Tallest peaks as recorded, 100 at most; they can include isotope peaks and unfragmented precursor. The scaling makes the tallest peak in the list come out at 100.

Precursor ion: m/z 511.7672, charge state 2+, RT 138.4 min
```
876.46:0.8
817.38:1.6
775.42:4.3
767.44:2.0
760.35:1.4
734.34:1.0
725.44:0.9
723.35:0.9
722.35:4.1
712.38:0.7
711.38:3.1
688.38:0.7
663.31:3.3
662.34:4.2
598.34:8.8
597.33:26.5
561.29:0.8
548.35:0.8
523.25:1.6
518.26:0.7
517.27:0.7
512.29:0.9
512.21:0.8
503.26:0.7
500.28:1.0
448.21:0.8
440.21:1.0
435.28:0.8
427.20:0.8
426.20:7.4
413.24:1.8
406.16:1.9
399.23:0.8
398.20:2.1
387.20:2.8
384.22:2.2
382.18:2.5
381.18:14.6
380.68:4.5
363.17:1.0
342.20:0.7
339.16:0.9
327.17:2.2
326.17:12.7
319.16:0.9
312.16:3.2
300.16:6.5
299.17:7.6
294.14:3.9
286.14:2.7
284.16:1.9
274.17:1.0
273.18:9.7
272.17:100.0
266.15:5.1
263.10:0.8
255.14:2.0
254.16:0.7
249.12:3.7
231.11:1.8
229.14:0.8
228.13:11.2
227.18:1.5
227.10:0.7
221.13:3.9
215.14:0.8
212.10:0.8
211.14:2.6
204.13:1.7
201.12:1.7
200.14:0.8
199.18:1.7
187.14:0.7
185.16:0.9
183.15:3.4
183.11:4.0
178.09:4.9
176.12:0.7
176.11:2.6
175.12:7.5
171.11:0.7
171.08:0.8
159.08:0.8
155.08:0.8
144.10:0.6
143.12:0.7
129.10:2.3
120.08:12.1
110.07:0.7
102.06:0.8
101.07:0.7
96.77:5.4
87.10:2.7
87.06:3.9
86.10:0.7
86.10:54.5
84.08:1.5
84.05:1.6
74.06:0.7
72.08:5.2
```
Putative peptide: [-17.0265]-QSINPLDPR, 0.99
Chemical formula: C44H71N13O15
Calculated mass: 1021.5193 Da
Precursor error: +0.6 ppm
Matched intensity: 68%
Assignments: 84.05 a(1), 86.10 immonium L/I, 87.06 immonium N, 87.10 immonium L/I M+1, 101.07 immonium Q, 171.08 a(2), 175.12 y(1), 176.12 y(1) M+1, 183.11 int SI-H2O, 183.15 int PL-CO, 200.14 int IN-CO, 201.12 int SI, 211.14 int PL, 212.10 int NP, 228.13 int IN, 229.14 int IN M+1, 254.16 y(2)-H2O, 255.14 y(2)-NH3, 272.17 y(2), 273.18 y(2) M+1, 284.16 a(3), 294.14 b(3)-H2O, 299.17 y(5)++, 312.16 b(3), 326.17 int PLD, 327.17 int PLD M+1, 387.20 y(3), 398.20 a(4), 426.20 b(4), 440.21 int NPLD, 500.28 y(4), 523.25 b(5), 597.33 y(5), 598.34 y(5) M+1, 711.38 y(6), 712.38 y(6) M+1, 734.34 b(7)-NH3

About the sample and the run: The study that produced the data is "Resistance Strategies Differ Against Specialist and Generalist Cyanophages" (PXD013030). The sample: organism: Synechococcus; treatment: cyanophage infection. Protease used: trypsin. Instrument and fragmentation method: Q Exactive, HCD.